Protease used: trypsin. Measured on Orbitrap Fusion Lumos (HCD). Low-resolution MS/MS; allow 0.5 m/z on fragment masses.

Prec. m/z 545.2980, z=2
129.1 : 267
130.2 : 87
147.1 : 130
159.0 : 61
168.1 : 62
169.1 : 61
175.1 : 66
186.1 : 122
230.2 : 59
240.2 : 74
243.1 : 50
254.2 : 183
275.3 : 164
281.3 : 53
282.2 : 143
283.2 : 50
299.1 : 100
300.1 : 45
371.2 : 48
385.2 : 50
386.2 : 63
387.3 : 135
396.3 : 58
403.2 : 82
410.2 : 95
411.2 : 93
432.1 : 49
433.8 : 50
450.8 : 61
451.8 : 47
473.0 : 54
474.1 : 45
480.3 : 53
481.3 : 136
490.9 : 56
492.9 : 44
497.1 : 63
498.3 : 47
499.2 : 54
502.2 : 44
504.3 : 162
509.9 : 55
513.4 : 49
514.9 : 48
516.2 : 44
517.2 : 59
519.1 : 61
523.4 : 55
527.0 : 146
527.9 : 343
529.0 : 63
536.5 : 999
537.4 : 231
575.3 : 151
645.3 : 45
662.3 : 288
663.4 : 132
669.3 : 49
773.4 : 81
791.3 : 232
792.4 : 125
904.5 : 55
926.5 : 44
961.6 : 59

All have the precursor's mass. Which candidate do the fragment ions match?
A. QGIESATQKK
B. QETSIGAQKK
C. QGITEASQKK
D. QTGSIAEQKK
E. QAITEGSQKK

Best fit: A
Count of matched b and y ions: 14 for A, 6 for B, 12 for C, 6 for D and 5 for E.

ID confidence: 0.99
Fragment annotation: 147.1: y1 +K | 275.3: y2 +K | 403.2: y3 +Q | 504.3: y4 +T | 575.3: y5 +A | 662.3: y6 +S | 791.3: y7 +E | 396.3: y7 2+ | 904.5: y8 +I | 961.6: y9 +G | 481.3: y9 2+ | 186.1: b2 +QG | 299.1: b3 +I | 129.1: y1-H2O | 385.2: y3-H2O | 386.2: y3-NH3 | 645.3: y6-NH3 | 773.4: y7-H2O | 387.3: y7-H2O 2+ | 168.1: b2-H2O | 282.2: b3-NH3 | 410.2: b4-H2O | 669.3: b7-H2O | 926.5: b9-NH3 | 536.5: precursor-H2O 2+ | 663.4: y6 isotope | 792.4: y7 isotope